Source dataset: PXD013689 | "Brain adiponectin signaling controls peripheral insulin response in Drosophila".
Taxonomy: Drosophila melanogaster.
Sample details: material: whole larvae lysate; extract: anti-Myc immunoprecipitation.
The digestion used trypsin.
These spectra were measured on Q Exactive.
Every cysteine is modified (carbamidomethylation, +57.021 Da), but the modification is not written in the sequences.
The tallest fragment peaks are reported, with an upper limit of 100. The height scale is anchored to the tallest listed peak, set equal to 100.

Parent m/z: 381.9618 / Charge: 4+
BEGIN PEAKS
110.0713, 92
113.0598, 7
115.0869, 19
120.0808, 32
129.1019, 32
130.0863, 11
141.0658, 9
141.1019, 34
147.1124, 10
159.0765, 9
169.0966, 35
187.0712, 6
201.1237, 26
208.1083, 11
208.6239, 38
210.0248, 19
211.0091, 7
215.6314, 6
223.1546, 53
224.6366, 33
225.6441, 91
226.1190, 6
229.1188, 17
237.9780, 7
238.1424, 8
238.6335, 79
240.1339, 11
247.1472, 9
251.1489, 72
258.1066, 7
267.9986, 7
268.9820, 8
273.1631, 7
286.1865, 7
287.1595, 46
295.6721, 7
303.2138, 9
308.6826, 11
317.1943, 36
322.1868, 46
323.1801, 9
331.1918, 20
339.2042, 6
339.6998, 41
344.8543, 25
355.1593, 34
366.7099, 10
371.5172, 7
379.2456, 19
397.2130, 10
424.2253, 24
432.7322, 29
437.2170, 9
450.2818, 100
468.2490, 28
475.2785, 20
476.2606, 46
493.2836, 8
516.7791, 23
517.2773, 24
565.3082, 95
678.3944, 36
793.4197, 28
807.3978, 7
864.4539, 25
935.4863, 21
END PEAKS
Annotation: 110.0713 is imm(H); 120.0808 is imm(F); 129.1019 is y1-H2O; 130.0863 is y1-NH3; 141.1019 is PA-CO internal; 147.1124 is y1; 159.0765 is AD-CO internal; 169.0966 is PA internal; 187.0712 is AD internal; 201.1237 is DL-CO internal; 223.1546 is a2; 225.6441 is y3++; 229.1188 is DL internal; 238.1424 is b4-H2O++; 238.6335 is b4-NH3++; 240.1339 is PAA internal; 247.1472 is b4++; 251.1489 is b2; 258.1066 is AAD internal; 286.1865 is y2-NH3; 287.1595 is b5-NH3++; 295.6721 is b5++; 303.2138 is y2; 322.1868 is b6-H2O++; 331.1918 is b6++; 339.6998 is y5++; 344.8543 is y9+++; 355.1593 is PAAD internal; 366.7099 is b7++; 379.2456 is b3; 397.2130 is y6++; 424.2253 is b8++; 432.7322 is y7++; 450.2818 is y3; 468.2490 is y8++; 475.2785 is b4-H2O; 476.2606 is b4-NH3; 493.2836 is b4; 516.7791 is y9++; 517.2773 is y9++ M+1; 565.3082 is y4; 678.3944 is y5; 793.4197 is y6; 864.4539 is y7; 935.4863 is y8
Assignment: HLKNPAADLDFRK
Reliability: 0.99
Alternative assignments: -
PTMs: none; Share of listed intensity explained: 84%; Backbone bonds with an ion: 11 of 12; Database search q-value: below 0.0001; From protein: Protein smoothened (smo, P91682); Precursor neutral mass: 1523.818 Da; Stretches of unproven order: H1-L2